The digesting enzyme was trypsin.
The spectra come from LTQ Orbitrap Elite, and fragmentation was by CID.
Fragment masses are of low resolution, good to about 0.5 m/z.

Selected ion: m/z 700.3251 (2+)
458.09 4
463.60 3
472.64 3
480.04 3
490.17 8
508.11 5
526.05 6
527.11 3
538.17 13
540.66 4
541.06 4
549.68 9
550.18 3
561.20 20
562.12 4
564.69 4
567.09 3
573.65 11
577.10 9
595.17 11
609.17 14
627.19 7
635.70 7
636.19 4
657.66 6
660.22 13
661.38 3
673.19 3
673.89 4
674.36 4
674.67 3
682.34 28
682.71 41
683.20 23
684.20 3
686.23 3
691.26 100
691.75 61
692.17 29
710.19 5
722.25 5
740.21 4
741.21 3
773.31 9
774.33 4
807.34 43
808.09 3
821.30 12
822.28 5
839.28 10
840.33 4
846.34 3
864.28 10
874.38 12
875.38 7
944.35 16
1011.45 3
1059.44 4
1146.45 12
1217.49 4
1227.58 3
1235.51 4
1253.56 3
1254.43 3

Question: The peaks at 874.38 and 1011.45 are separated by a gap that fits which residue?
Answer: The interval measures 137.07 and matches histidine (H), residue mass 137.06.

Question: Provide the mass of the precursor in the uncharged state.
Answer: 1398.636 Da, from (m/z − 1.00728) × 2.

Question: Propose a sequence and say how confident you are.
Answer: EGDSHTLVANNDK
Confidence in the match: 99%

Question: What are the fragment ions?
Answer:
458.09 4 n/a
463.60 3 n/a
472.64 3 n/a
480.04 3 n/a
490.17 8 y4
508.11 5 b5-H2O
526.05 6 b5
527.11 3 n/a
538.17 13 n/a
540.66 4 n/a
541.06 4 n/a
549.68 9 y10(2+)
550.18 3 n/a
561.20 20 y5
562.12 4 y5 13C
564.69 4 n/a
567.09 3 n/a
573.65 11 n/a
577.10 9 n/a
595.17 11 n/a
609.17 14 b6-H2O
627.19 7 b6
635.70 7 y12(2+)
636.19 4 n/a
657.66 6 n/a
660.22 13 y6
661.38 3 y6 13C
673.19 3 n/a
673.89 4 n/a
674.36 4 n/a
674.67 3 n/a
682.34 28 n/a
682.71 41 n/a
683.20 23 n/a
684.20 3 n/a
686.23 3 n/a
691.26 100 p-H2O(2+)
691.75 61 n/a
692.17 29 n/a
710.19 5 n/a
722.25 5 b7-H2O
740.21 4 b7
741.21 3 b7 13C
773.31 9 y7
774.33 4 y7 13C
807.34 43 n/a
808.09 3 n/a
821.30 12 b8-H2O
822.28 5 b8-H2O 13C
839.28 10 b8
840.33 4 b8 13C
846.34 3 n/a
864.28 10 n/a
874.38 12 y8
875.38 7 y8 13C
944.35 16 n/a
1011.45 3 y9
1059.44 4 n/a
1146.45 12 n/a
1217.49 4 n/a
1227.58 3 n/a
1235.51 4 b12-H2O
1253.56 3 n/a
1254.43 3 n/a